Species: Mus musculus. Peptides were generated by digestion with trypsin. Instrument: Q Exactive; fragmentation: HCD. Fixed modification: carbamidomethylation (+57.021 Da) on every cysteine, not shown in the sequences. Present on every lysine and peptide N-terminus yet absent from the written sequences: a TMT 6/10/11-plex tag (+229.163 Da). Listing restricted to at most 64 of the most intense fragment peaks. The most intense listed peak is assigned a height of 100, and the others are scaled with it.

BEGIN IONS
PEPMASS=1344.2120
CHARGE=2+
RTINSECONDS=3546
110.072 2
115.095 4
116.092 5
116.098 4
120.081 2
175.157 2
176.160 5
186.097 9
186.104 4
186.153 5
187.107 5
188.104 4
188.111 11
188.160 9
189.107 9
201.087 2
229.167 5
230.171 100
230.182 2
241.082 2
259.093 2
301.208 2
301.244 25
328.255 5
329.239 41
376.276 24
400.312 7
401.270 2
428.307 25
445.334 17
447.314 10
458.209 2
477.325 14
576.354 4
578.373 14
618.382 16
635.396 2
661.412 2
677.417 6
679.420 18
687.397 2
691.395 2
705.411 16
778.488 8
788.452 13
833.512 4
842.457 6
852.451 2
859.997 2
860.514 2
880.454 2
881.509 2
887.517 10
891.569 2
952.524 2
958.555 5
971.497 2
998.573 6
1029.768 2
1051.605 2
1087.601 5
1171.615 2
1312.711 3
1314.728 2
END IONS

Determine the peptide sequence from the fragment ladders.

For precursor m/z 1344.2120 and charge 2+: neutral mass 2686.409 Da.

For the y series, read from the C-terminus and start from water plus a proton (19.018):
y1 376.276: +357.258 = K(+229.16)
y2 477.325: +101.049 = T
y3 578.373: +101.048 = T
y4 679.420: +101.047 = T
y5 778.488: +99.068 = V
y6 891.569: +113.081 = L/I
y7 1051.605: +160.036 = C(+57.02)
From: last y ion; to: whole peptide (MH+); difference: 1635.81 = a gap (residues unknown)

In the b series, reading runs from the N-terminus and begins at a proton (1.007):
b1 329.239: +328.232 = V with the terminal +229.16
b2 428.307: +99.068 = V
b3 618.382: +190.075 = W(+3.99)
b4 705.411: +87.029 = S
b5 852.451: +147.040 = M(+15.99)

Given the precursor mass, the b ion at 852.451 and the y ion at 1051.605 break bonds that are 784.37 apart: a gap (residues unknown)

What the steps support is VVW(+3.99)SM(+15.99)<gap 784.37>CLVTTTK; they leave the rest open. Each L may be isoleucine.

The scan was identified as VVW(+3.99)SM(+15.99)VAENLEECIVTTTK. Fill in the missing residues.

784.37: VAENLEE, 784.360 by calculation
Total: 2686.396 Da calculated, 2686.409 Da from the precursor.

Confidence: probable
Fragment matches: 376.276: y1, 477.325: y2, 578.373: y3, 679.420: y4, 778.488: y5, 891.569: y6, 1051.605: y7, 329.239: b1, 428.307: b2, 618.382: b3, 705.411: b4, 852.451: b5, 661.412: y4-H2O, 687.397: b4-H2O, 788.452: b5-CH4SO, 887.517: b6-CH4SO, 958.555: b7-CH4SO, 1087.601: b8-CH4SO, 1314.728: b10-CH4SO, 301.244: a1, 400.312: a2, 677.417: a4, 201.087: int AE, 241.082: int EE-H2O, 259.093: int EE, 230.171: intact tag